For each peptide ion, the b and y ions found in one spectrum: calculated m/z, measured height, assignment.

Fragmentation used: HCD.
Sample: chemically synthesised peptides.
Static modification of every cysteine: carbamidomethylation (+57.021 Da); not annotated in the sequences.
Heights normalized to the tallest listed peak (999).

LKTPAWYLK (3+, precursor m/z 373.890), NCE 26
• 147.11 → 516 y1
• 212.13 → 68 y3(2+)
• 220.65 → 86 b4(2+)
• 242.19 → 210 b2
• 256.17 → 39 b5(2+)
• 260.20 → 607 y2
• 305.17 → 85 y4(2+)
• 343.23 → 202 b3
• 349.21 → 37 b6(2+)
• 389.22 → 189 y6(2+)
• 423.26 → 999 y3
• 439.74 → 36 y7(2+)
• 440.29 → 148 b4
• 503.79 → 130 y8(2+)
• 511.32 → 178 b5
• 609.34 → 909 y4
• 680.38 → 173 y5
• 697.40 → 46 b6
• 777.43 → 330 y6
• 860.47 → 26 b7
• 878.48 → 65 y7

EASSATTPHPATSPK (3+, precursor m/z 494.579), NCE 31
• 147.11 → 48 y1
• 201.09 → 175 b2
• 244.17 → 153 y2
• 288.12 → 19 b3
• 300.67 → 97 y6(2+)
• 331.20 → 62 y3
• 369.20 → 334 y7(2+)
• 417.73 → 999 y8(2+)
• 432.25 → 30 y4
• 468.25 → 348 y9(2+)
• 503.28 → 31 y5
• 518.77 → 617 y10(2+)
• 554.29 → 757 y11(2+)
• 597.81 → 393 y12(2+)
• 600.34 → 705 y6
• 641.33 → 378 y13(2+)
• 676.84 → 58 y14(2+)
• 737.39 → 97 y7
• 834.45 → 687 y8
• 935.49 → 83 y9
• 1036.54 → 59 y10

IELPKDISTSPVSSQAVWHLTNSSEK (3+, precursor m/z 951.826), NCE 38
• 147.11 → 313 y1
• 243.13 → 999 b2
• 356.22 → 149 b3
• 450.22 → 185 y4
• 564.26 → 287 y5
• 665.31 → 360 y6
• 696.39 → 194 b6
• 778.39 → 536 y7
• 915.45 → 542 y8
• 1101.53 → 340 y9
• 1200.60 → 142 y10
• 1271.64 → 192 y11
• 1486.73 → 143 y13

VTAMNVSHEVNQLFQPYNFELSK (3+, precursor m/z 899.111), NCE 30
• 147.11 → 21 y1
• 201.12 → 95 b2
• 234.14 → 64 y2
• 272.16 → 27 b3
• 347.23 → 64 y3
• 476.27 → 73 y4
• 485.23 → 20 b9(2+)
• 499.25 → 199 y8(2+)
• 517.24 → 25 b5
• 534.76 → 21 b10(2+)
• 591.78 → 157 b11(2+)
• 623.34 → 66 y5
• 655.81 → 352 b12(2+)
• 703.34 → 15 b7
• 712.35 → 107 b13(2+)
• 737.38 → 125 y6
• 900.45 → 89 y7
• 969.45 → 146 b9
• 997.50 → 999 y8
• 1040.51 → 50 y17(2+)
• 1068.51 → 204 b10
• 1125.56 → 120 y9
• 1182.56 → 144 b11
• 1272.63 → 239 y10
• 1310.62 → 155 b12
• 1423.70 → 88 b13

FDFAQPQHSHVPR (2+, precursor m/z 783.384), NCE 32
• 175.12 → 51 y1
• 263.10 → 204 b2
• 272.17 → 278 y2
• 366.70 → 24 y6(2+)
• 371.24 → 58 y3
• 410.17 → 267 b3
• 479.25 → 178 y8(2+)
• 481.21 → 115 b4
• 508.30 → 72 y4
• 578.80 → 24 y10(2+)
• 595.33 → 146 y5
• 609.27 → 34 b5
• 652.34 → 86 y11(2+)
• 709.85 → 16 y12(2+)
• 732.39 → 142 y6
• 860.45 → 63 y7
• 957.50 → 999 y8
• 971.44 → 14 b8
• 1058.47 → 14 b9
• 1085.56 → 98 y9
• 1156.60 → 75 y10
• 1195.53 → 41 b10
• 1294.60 → 45 b11
• 1303.67 → 14 y11

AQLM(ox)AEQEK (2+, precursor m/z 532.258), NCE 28
• 147.11 → 138 y1
• 200.10 → 773 b2
• 276.16 → 75 y2
• 313.19 → 147 b3
• 432.71 → 268 y7(2+)
• 460.22 → 102 b4
• 496.74 → 84 y8(2+)
• 531.26 → 28 b5
• 533.26 → 108 y4
• 604.29 → 268 y5
• 751.33 → 362 y6
• 864.41 → 999 y7

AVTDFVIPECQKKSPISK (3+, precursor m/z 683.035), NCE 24
• 147.11 → 9 y1
• 171.11 → 411 b2
• 234.14 → 19 y2
• 272.16 → 107 b3
• 387.19 → 98 b4
• 444.28 → 22 y4
• 531.31 → 20 y5
• 534.26 → 135 b5
• 538.30 → 22 y9(2+)
• 602.82 → 15 y10(2+)
• 633.32 → 114 b6
• 651.35 → 999 y11(2+)
• 659.41 → 8 y6
• 707.89 → 699 y12(2+)
• 746.41 → 34 b7
• 757.42 → 629 y13(2+)
• 787.50 → 6 y7
• 830.96 → 444 y14(2+)
• 888.47 → 352 y15(2+)
• 915.56 → 3 y8
• 939.00 → 880 y16(2+)
• 951.00 → 2 b17(2+)
• 988.53 → 6 y17(2+)
• 1075.59 → 7 y9
• 1204.64 → 2 y10
• 1301.69 → 73 y11
• 1414.77 → 3 y12

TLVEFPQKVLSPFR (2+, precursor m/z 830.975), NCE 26
• 175.12 → 41 y1
• 215.14 → 300 b2
• 314.21 → 151 b3
• 419.24 → 97 y3
• 443.25 → 251 b4
• 506.27 → 141 y4
• 536.32 → 191 y9(2+)
• 590.32 → 102 b5
• 609.85 → 432 y10(2+)
• 619.36 → 118 y5
• 674.37 → 246 y11(2+)
• 718.42 → 120 y6
• 723.91 → 507 y12(2+)
• 780.45 → 72 y13(2+)
• 815.43 → 26 b7
• 846.52 → 68 y7
• 974.58 → 53 y8
• 1042.59 → 44 b9
• 1071.63 → 999 y9
• 1155.68 → 65 b10
• 1218.70 → 229 y10
• 1242.71 → 41 b11
• 1347.74 → 167 y11
• 1446.81 → 71 y12

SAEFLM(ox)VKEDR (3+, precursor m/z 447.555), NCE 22
• 159.08 → 228 b2
• 175.12 → 15 y1
• 274.15 → 5 y4(2+)
• 288.12 → 42 b3
• 290.15 → 22 y2
• 323.68 → 15 y5(2+)
• 397.20 → 50 y6(2+)
• 419.19 → 11 y3
• 435.19 → 6 b4
• 453.74 → 125 y7(2+)
• 527.27 → 373 y8(2+)
• 547.28 → 20 y4
• 548.27 → 6 b5
• 591.79 → 999 y9(2+)
• 627.31 → 122 y10(2+)
• 646.35 → 13 y5
• 793.39 → 13 y6
• 906.47 → 4 y7

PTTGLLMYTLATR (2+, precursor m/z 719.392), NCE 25
• 175.12 → 43 y1
• 199.11 → 323 b2
• 276.17 → 73 y2
• 300.16 → 82 b3
• 347.20 → 110 y3
• 357.18 → 149 b4
• 460.29 → 99 y4
• 470.26 → 374 b5
• 561.34 → 191 y5
• 583.34 → 333 b6
• 620.34 → 61 y11(2+)
• 670.87 → 21 y12(2+)
• 714.39 → 142 b7
• 724.40 → 552 y6
• 855.44 → 999 y7
• 877.45 → 71 b8
• 968.52 → 968 y8
• 978.50 → 39 b9
• 1081.61 → 157 y9
• 1091.58 → 18 b10
• 1138.63 → 360 y10
• 1162.62 → 13 b11
• 1239.68 → 672 y11
• 1340.72 → 168 y12

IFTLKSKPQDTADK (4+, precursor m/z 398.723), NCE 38
• 147.11 → 348 y1
• 261.16 → 65 b2
• 262.14 → 300 y2
• 333.18 → 128 y3
• 362.21 → 23 b3
• 373.20 → 17 y10(3+)
• 387.69 → 123 y7(2+)
• 410.89 → 22 y11(3+)
• 434.22 → 274 y4
• 444.58 → 36 y12(3+)
• 451.73 → 56 y8(2+)
• 493.60 → 16 y13(3+)
• 495.25 → 59 y9(2+)
• 549.25 → 205 y5
• 559.30 → 248 y10(2+)
• 615.84 → 61 y11(2+)
• 666.36 → 39 y12(2+)
• 677.31 → 80 y6
• 690.42 → 13 b6
• 774.36 → 999 y7
• 902.46 → 83 y8
• 989.49 → 237 y9
• 1117.58 → 39 y10

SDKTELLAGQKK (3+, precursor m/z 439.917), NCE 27
• 147.11 → 108 y1
• 203.07 → 65 b2
• 230.65 → 45 y4(2+)
• 266.17 → 238 y5(2+)
• 275.21 → 92 y2
• 322.71 → 141 y6(2+)
• 337.67 → 81 b6(2+)
• 379.25 → 52 y7(2+)
• 394.21 → 40 b7(2+)
• 460.29 → 353 y4
• 494.30 → 75 y9(2+)
• 531.32 → 999 y5
• 558.34 → 167 y10(2+)
• 561.25 → 254 b5
• 644.41 → 161 y6
• 674.34 → 638 b6
• 787.42 → 119 b7

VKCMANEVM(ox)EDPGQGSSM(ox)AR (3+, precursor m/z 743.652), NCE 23
• 175.12 → 10 y1
• 228.17 → 34 b2
• 246.16 → 12 y2
• 376.67 → 27 y7(2+)
• 388.20 → 11 b3
• 393.19 → 9 y3
• 417.19 → 14 b7(2+)
• 453.71 → 999 y9(2+)
• 466.72 → 11 b8(2+)
• 480.22 → 38 y4
• 511.22 → 93 y10(2+)
• 519.24 → 31 b4
• 540.24 → 73 b9(2+)
• 567.26 → 61 y5
• 575.74 → 15 y11(2+)
• 590.28 → 45 b5
• 604.76 → 53 b10(2+)
• 624.28 → 448 y6
• 649.26 → 134 y12(2+)
• 662.27 → 564 b11(2+)
• 698.80 → 49 y13(2+)
• 704.32 → 37 b6
• 710.80 → 25 b12(2+)
• 739.31 → 58 b13(2+)
• 752.34 → 74 y7
• 763.32 → 14 y14(2+)
• 803.34 → 183 b14(2+)
• 809.36 → 108 y8
• 820.34 → 25 y15(2+)
• 831.85 → 41 b15(2+)
• 833.36 → 74 b7
• 906.41 → 535 y9
• 932.43 → 110 b8
• 1001.39 → 13 y18(2+)
• 1021.44 → 76 y10
• 1079.47 → 26 b9
• 1150.48 → 52 y11
• 1208.51 → 41 b10
• 1297.51 → 39 y12
• 1323.54 → 279 b11

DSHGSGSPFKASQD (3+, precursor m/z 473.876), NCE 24
• 134.04 → 460 y1
• 203.07 → 13 b2
• 262.10 → 36 y2
• 271.10 → 12 b6(2+)
• 314.62 → 152 b7(2+)
• 340.13 → 93 b3
• 363.15 → 158 b8(2+)
• 396.70 → 859 y7(2+)
• 397.15 → 43 b4
• 420.17 → 16 y4
• 436.68 → 17 b9(2+)
• 440.21 → 17 y8(2+)
• 484.18 → 71 b5
• 500.73 → 16 b10(2+)
• 536.25 → 113 b11(2+)
• 541.20 → 236 b6
• 548.27 → 147 y5
• 579.76 → 216 b12(2+)
• 628.23 → 999 b7
• 643.79 → 157 b13(2+)
• 695.34 → 182 y6
• 792.39 → 183 y7
• 872.35 → 124 b9